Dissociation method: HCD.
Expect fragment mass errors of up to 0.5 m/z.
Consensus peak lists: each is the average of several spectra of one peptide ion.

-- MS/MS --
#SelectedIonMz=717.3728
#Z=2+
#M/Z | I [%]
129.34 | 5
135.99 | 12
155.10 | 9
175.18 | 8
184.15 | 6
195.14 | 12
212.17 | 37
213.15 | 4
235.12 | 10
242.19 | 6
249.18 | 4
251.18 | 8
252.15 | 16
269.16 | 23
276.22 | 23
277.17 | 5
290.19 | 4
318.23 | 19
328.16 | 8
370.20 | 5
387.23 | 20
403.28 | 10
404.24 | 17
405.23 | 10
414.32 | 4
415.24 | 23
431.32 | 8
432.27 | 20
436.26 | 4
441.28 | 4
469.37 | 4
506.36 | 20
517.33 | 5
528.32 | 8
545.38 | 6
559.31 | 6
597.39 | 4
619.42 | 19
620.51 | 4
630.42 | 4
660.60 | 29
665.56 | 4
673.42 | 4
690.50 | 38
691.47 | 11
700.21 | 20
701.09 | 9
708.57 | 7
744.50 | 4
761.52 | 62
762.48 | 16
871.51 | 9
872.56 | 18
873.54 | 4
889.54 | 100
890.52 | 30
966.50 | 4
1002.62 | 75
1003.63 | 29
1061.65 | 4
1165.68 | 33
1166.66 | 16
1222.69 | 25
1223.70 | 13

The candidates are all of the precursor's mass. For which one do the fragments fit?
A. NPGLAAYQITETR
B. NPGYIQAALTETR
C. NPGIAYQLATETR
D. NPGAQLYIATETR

Answer B: NPGYIQAALTETR.

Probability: 0.99
Ions assigned: {"135.99": "imm. Y", "175.18": "y1", "184.15": "a2", "195.14": "b2-NH3", "212.17": "b2", "251.18": "b3-H2O", "252.15": "b3-NH3", "269.16": "b3", "276.22": "y2", "387.23": "y3-H2O", "404.24": "a4", "405.23": "y3", "414.32": "b4-H2O", "415.24": "b4-NH3", "432.27": "b4", "436.26": "y8-H2O++", "506.36": "y4", "517.33": "a5", "528.32": "b5-NH3", "545.38": "b5", "619.42": "y5", "620.51": "y5 M+1", "660.60": "y12++", "690.50": "y6", "691.47": "y6 M+1", "708.57": "p-H2O++", "761.52": "y7", "762.48": "y7 M+1", "871.51": "y8-H2O", "872.56": "y8-NH3", "873.54": "y8-NH3 M+1", "889.54": "y8", "890.52": "y8 M+1", "1002.62": "y9", "1003.63": "y9 M+1", "1165.68": "y10", "1166.66": "y10 M+1", "1222.69": "y11", "1223.70": "y11 M+1"}